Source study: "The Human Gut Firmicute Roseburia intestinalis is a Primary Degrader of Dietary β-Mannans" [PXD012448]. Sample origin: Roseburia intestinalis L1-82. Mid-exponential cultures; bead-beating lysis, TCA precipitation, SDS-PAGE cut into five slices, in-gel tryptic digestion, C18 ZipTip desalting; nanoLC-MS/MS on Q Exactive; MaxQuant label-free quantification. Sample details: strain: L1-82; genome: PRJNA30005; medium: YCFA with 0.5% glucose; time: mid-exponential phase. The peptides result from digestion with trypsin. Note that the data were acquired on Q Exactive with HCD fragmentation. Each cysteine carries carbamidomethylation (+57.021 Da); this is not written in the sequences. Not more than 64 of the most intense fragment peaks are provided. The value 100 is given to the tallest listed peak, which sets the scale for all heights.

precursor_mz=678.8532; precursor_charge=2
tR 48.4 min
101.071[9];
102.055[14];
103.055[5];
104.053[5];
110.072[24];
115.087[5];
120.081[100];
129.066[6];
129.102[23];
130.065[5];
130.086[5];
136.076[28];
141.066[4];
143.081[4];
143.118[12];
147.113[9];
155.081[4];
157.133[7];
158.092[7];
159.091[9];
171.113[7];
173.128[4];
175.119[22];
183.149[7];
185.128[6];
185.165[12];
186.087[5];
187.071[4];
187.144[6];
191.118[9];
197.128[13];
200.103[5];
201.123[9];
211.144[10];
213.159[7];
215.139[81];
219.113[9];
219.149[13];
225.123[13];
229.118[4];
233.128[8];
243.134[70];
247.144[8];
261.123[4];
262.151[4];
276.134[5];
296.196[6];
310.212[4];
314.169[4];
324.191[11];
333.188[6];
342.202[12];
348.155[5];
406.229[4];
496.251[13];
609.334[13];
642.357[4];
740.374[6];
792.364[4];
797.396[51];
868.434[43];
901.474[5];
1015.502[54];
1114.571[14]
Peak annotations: 101.071 [int AG-CO]; 102.055 [a1]; 104.053 [imm. M]; 120.081 [imm. F]; 129.066 [int AG]; 136.076 [imm. Y]; 158.092 [y1-NH3]; 175.119 [y1]; 185.165 [int LV-CO]; 191.118 [int FA-CO]; 213.159 [int LV]; 215.139 [a2]; 219.113 [int FA]; 219.149 [int VF-CO]; 225.123 [b2-H2O]; 243.134 [b2]; 247.144 [int VF]; 262.151 [y2]; 276.134 [int FAG]; 324.191 [b3-H2O]; 333.188 [y3]; 342.202 [b3]; 496.251 [y4]; 609.334 [y5]; 740.374 [y6]; 797.396 [y7]; 868.434 [y8]; 1015.502 [y9]; 1114.571 [y10]
Assignment: ELVFAGMLYASR
ID confidence: very strong
Mods: none | Molecular formula: C62H97N15O17S | Calculated monoisotopic mass: 1355.6908 Da | Precursor error: +0.8 ppm | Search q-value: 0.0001